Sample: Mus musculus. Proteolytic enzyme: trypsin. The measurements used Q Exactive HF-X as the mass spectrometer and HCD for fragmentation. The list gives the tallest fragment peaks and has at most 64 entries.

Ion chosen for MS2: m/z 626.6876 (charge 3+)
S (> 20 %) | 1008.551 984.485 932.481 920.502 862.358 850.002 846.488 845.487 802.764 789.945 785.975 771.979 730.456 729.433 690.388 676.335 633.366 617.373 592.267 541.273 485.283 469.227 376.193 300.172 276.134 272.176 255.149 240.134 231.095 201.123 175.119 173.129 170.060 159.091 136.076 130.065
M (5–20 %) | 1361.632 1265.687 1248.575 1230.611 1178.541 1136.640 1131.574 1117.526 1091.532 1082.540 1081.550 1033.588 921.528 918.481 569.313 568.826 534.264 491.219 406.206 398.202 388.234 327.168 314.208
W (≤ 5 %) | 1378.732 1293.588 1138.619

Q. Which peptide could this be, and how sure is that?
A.
1) WLSLIEKYDLSNLRK 99%

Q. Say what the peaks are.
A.
617.373 → y_5
730.456 → y_6
845.487 → y_7
1008.551 → y_8
1136.640 → y_9
568.826 → y_9^2
1265.687 → y_10
789.945 → y_13^2
846.488 → y_14^2
300.172 → b_2
1131.574 → b_9-17
272.176 → a_2
314.208 → LSL internal
136.076 → imm. Y
159.091 → imm. W

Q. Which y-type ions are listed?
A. y5, y6, y7, y8, y9, y10, y13 and y14.

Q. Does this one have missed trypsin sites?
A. Yes, 2: after K7 and R14.

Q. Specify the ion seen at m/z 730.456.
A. m/z 730.456, ion y_6, the last 6 residues (LSNLRK), charge 1+.

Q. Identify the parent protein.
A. F-box only protein 15 (Fbxo15, Q9QZN0), residues 189 to 203.